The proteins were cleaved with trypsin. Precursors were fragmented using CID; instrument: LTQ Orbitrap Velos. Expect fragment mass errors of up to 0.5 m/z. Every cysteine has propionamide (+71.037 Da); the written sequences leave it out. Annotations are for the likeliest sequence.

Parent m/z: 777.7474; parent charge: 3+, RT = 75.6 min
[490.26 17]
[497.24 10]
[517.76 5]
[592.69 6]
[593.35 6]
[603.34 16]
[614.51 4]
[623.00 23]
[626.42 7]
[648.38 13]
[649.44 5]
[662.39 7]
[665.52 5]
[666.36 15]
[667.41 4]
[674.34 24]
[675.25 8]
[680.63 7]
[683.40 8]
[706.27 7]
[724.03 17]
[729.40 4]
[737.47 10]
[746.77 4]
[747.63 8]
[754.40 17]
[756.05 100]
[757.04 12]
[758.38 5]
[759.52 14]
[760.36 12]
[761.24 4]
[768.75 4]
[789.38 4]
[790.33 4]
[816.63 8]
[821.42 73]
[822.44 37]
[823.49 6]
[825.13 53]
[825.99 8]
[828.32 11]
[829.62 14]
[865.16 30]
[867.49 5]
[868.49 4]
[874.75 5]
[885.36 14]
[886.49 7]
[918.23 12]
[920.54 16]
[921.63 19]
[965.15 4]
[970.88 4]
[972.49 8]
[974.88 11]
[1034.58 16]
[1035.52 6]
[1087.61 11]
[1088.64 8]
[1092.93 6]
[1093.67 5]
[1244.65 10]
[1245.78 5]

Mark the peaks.
y4 at 490.26, y5 +I at 603.34, y6 +A at 674.34, y7 +F at 821.42, y8 +V at 920.54, y9 +N at 1034.58, y9++ at 517.76, y11 +PL at 1244.65, y11++ at 623.00, y13++ +SD at 724.03, y14++ +M at 789.38, y15++ +A at 825.13, y17++ +SV at 918.23, y18++ +L at 974.88, b5 at 497.24, b7 +SV at 683.40, b8 +A at 754.40, b9 +M at 885.36, b10 +S at 972.49, b11 +D at 1087.61, b15++ at 756.05, b16++ +F at 829.62, b17++ +A at 865.16, b18++ +I at 921.63, b7-NH3 at 666.36, b8-NH3 at 737.47, b9-H2O at 867.49, b7-NH3 isotope at 667.41, y6 isotope at 675.25, y7 isotope at 822.44, b9 isotope at 886.49, y9 isotope at 1035.52, b11 isotope at 1088.64, y11 isotope at 1245.78

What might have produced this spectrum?
IGNVLSVAMSDPLNVFAIDDLK [confident]

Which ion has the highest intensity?
That peak, m/z 756.05, is b15++: the first 15 residues (IGNVLSVAMSDPLNV), charge 2+.

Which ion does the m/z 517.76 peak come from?
m/z: 517.76 | Ion: y9++ | Description: the last 9 residues (NVFAIDDLK), charge 2+